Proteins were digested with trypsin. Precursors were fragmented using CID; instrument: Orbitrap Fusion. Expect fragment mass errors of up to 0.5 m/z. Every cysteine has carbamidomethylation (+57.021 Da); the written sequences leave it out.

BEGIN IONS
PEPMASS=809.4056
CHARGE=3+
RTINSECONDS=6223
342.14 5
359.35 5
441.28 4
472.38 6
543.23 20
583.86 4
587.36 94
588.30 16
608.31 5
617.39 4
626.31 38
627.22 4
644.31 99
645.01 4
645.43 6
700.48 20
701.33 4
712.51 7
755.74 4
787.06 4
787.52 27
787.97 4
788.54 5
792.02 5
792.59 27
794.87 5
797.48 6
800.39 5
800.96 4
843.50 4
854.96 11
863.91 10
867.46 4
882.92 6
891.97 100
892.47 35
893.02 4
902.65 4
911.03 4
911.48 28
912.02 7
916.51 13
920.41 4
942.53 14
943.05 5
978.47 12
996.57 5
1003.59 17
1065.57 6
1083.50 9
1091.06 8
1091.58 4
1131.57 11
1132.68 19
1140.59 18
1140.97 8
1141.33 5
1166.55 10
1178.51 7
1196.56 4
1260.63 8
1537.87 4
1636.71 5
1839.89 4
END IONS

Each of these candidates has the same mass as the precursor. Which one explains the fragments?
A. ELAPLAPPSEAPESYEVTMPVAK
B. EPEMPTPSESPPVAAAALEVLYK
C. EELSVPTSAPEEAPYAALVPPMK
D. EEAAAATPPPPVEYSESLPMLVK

Candidate D: EEAAAATPPPPVEYSESLPMLVK. Matched fragment ions of the b and y series: 3 for A, 1 for B, 6 for C and 19 for D.

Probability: 0.99
Fragment assignments:
359.35 → y3+
543.23 → b6+
583.86 → y10++
587.36 → y5+
588.30 → y5+ M+1
626.31 → b7-H2O+
627.22 → b7-H2O+ M+1
644.31 → b7+
700.48 → y6+
701.33 → y6+ M+1
712.51 → b14++
787.52 → y7+
794.87 → y14++
843.50 → y15++
854.96 → b17-H2O++
863.91 → b17++
891.97 → y16++
911.48 → b18-H2O++
916.51 → y8+
920.41 → b18++
942.53 → y17++
978.47 → y18++
1003.59 → y9+
1091.06 → b21++
1131.57 → b12+
1166.55 → y10+
1260.63 → b13+
1839.89 → b18+